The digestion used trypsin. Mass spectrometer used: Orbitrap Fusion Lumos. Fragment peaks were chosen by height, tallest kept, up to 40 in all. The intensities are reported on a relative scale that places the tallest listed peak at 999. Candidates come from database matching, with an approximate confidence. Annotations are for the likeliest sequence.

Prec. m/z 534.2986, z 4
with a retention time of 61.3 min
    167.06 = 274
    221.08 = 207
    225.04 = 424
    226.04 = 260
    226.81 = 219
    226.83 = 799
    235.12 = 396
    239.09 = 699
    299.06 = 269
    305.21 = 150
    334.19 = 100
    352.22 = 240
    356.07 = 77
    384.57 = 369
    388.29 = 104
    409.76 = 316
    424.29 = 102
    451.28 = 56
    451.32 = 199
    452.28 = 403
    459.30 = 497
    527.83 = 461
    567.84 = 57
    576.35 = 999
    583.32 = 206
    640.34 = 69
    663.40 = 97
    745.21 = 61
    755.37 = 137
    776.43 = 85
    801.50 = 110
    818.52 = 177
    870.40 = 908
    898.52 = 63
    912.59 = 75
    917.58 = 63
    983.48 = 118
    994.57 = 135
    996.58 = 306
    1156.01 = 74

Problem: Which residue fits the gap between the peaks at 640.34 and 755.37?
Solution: The gap equals 115.03 and corresponds to aspartate (D), which has a residue mass of 115.03.

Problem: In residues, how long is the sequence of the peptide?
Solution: A total of 13 residues.

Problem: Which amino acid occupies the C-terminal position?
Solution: R = arginine.

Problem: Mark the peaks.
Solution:
- 235.12: PH internal
- 305.21: whole tag
- 334.19: PHV internal
- 352.22: y6+++
- 384.57: y7+++
- 409.76: y4++
- 424.29: a1
- 452.28: b1
- 459.30: y5++
- 527.83: y6++
- 567.84: y7-NH3++
- 576.35: y7++
- 583.32: b2
- 640.34: b3
- 755.37: b4
- 776.43: y11++
- 801.50: y4-NH3
- 818.52: y4
- 870.40: b5
- 917.58: y5
- 983.48: b6

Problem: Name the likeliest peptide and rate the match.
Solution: [+304.2071]-FMGDDIPHVPNK[+304.2071]R
Match probability: 99%

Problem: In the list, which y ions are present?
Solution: y4, y5, y6, y7 and y11.

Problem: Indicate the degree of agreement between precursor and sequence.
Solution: The m/z should be 534.2985 in theory, so the error is +0.1 ppm.

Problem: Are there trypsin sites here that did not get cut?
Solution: The sequence shows 1: after K12.